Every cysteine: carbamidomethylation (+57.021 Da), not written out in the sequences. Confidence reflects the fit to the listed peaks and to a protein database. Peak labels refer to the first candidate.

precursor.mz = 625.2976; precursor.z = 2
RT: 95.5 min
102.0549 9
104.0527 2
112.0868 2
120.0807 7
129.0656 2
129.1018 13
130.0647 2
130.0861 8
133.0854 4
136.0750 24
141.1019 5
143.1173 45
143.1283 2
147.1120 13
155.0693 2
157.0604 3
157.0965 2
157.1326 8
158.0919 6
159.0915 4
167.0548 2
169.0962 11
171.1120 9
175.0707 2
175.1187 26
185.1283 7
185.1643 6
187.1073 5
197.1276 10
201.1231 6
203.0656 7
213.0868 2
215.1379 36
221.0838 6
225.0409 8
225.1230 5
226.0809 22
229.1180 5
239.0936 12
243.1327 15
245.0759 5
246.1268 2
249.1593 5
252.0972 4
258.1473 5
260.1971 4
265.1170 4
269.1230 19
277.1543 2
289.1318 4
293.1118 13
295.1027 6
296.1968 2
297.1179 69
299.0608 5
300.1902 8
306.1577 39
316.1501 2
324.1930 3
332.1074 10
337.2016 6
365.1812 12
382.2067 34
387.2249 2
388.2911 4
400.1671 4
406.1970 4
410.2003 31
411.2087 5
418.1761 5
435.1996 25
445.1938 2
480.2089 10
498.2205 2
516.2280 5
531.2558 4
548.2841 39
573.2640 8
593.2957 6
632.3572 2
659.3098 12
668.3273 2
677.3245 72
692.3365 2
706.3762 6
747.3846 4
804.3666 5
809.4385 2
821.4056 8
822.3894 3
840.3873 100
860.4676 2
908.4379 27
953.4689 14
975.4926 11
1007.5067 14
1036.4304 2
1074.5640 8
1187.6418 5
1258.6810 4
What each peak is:
102.0549,immonium E
104.0527,immonium M
112.0868,immonium R-NH3
136.0750,immonium Y
157.1326,internal AL-CO
158.0919,y1-NH3
175.1187,y1
185.1283,internal AL
215.1379,internal EI-CO
225.1230,internal EI-H2O
226.0809,b2
243.1327,internal EI
249.1593,internal LY-CO
265.1170,internal YE-CO
269.1230,a3
277.1543,internal LY
289.1318,y2-NH3
293.1118,internal YE
297.1179,b3
306.1577,y2
382.2067,a4
406.1970,internal LYE
410.2003,b4
418.1761,y3-NH3
435.1996,y3
531.2558,y4-NH3
548.2841,y4
573.2640,b5
659.3098,y5-H2O
677.3245,y5
840.3873,y6
953.4689,y7
Candidate: [Gln->pyro-Glu]-QNALYEIEMR
ID confidence: 99%
Modifications: cyclisation to pyroglutamate on the N-terminus; Elemental formula: C54H84N14O18S; Calculated mass: 1248.5809 Da; Precursor error: -0.2 ppm; Intensity explained: 61%; Backbone bonds with an ion: 8 of 9; Protein: Cilia- and flagella- associated protein 210 (CFAP210, Q0VFZ6); Measured neutral mass: 1248.581 Da; Residues whose order the peaks leave open: Q1-N2
Further peaks fit a co-eluting peptide: GLSDELALVDLDEDKLK (3+, m/z 625.00): y1 147.1120, b2 171.1120, y2 260.1971, y3 388.2911, y5 632.3572, y6 747.3846, y7 860.4676, y8 975.4926, y9 1074.5640, y10 1187.6418, y11 1258.6810

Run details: Sample source (organism): Homo sapiens. Sample conditions: material: ejaculated spermatozoa. The enzyme used for digestion was trypsin. Tandem mass spectra were obtained by HCD.